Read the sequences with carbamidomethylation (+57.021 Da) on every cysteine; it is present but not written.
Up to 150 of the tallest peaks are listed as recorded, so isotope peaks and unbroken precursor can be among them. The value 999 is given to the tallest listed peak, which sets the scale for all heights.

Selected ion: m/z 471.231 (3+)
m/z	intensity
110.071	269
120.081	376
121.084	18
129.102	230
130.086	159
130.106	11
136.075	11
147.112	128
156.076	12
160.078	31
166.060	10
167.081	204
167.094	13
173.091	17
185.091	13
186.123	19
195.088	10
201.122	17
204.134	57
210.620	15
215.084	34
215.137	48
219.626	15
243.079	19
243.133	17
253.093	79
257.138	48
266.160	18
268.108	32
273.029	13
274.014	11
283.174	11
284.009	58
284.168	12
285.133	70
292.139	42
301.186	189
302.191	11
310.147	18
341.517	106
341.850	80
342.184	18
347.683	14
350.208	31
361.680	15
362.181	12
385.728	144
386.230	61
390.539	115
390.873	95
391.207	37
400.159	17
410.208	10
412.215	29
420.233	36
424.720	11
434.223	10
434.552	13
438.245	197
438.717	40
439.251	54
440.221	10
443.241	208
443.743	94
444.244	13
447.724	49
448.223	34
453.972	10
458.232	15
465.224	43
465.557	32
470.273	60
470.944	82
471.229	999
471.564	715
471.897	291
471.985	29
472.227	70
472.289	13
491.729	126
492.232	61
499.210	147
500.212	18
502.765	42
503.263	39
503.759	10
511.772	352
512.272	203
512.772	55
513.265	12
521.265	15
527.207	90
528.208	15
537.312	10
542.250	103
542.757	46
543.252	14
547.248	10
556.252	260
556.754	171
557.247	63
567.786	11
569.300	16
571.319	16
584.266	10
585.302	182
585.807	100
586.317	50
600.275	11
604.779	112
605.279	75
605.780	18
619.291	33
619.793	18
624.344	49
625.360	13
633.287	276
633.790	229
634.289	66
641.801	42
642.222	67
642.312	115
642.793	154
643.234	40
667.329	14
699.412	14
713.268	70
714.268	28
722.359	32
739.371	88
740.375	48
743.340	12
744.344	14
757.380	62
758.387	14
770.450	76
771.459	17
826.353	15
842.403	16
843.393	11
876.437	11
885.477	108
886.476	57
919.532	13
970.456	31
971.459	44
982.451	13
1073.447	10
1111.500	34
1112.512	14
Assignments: 147.112 [y1 +K]; 204.134 [y2 +G]; 301.186 [y3 +P]; 699.412 [y6 +LRE]; 350.208 [y6(2+)]; 770.450 [y7 +A]; 385.728 [y7(2+)]; 885.477 [y8 +D]; 443.241 [y8(2+)]; 511.772 [y9(2+) +H]; 341.517 [y9(3+)]; 585.302 [y10(2+) +F]; 390.539 [y10(3+)]; 243.079 [b2 +(-17.03)-QM]; 527.207 [b4 +FH]; 713.268 [b6 +DA]; 826.353 [b7 +L]; 982.451 [b8 +R]; 491.729 [b8(2+)]; 1111.500 [b9 +E]; 556.252 [b9(2+)]; 604.779 [b10(2+) +P]; 633.287 [b11(2+) +G]; 129.102 [y1-18]; 130.086 [y1-17]; 186.123 [y2-18]; 283.174 [y3-18]; 412.215 [y4-18]; 569.300 [y5-17]; 502.765 [y9-18(2+)]; 642.312 [y11-17(2+)]; 547.248 [b9-18(2+)]; 215.084 [a2]; 499.210 [a4]; 465.224 [precursor-18(3+)]; 471.229 [precursor(3+)]; 253.093 [int HD]; 257.138 [int FH-28]; 285.133 [int FH]; 400.159 [int FHD]; 440.221 [int REPG]; 470.273 [int ALRE]; 110.071 [imm(H)]; 120.081 [imm(F)]; 121.084 [imm(F)+i]; 130.106 [y1-18+i]; 302.191 [y3+i]; 341.850 [y9(3+)+i]; 342.184 [y9(3+)+2i]; 386.230 [y7(2+)+i]; 390.873 [y10(3+)+i]; 391.207 [y10(3+)+2i]; 443.743 [y8(2+)+i]; 444.244 [y8(2+)+2i]; 465.557 [precursor-18(3+)+i]; 471.564 [precursor(3+)+i]; 471.897 [precursor(3+)+2i]; 472.227 [precursor(3+)+3i]; 492.232 [b8(2+)+i]; 500.212 [a4+i]; 503.263 [y9-18(2+)+i]; 512.272 [y9(2+)+i]; 512.772 [y9(2+)+2i]; 528.208 [b4+i]; 556.754 [b9(2+)+i]; 585.807 [y10(2+)+i]; 605.279 [b10(2+)+i]; 605.780 [b10(2+)+2i]; 633.790 [b11(2+)+i]; 634.289 [b11(2+)+2i]; 714.268 [b6+i]; 771.459 [y7+i]; 886.476 [y8+i]; 1112.512 [b9+i]
Matches:
1) (-17.03)-QMFHDALREPGK (confidence 0.99)
Monoisotopic mass: 1410.6714 Da | Measured neutral mass: 1410.671 Da | Order taken from the database: Q1-M2

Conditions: Source organism: Homo sapiens. Enzyme: trypsin. MS2 fragmentation method: HCD.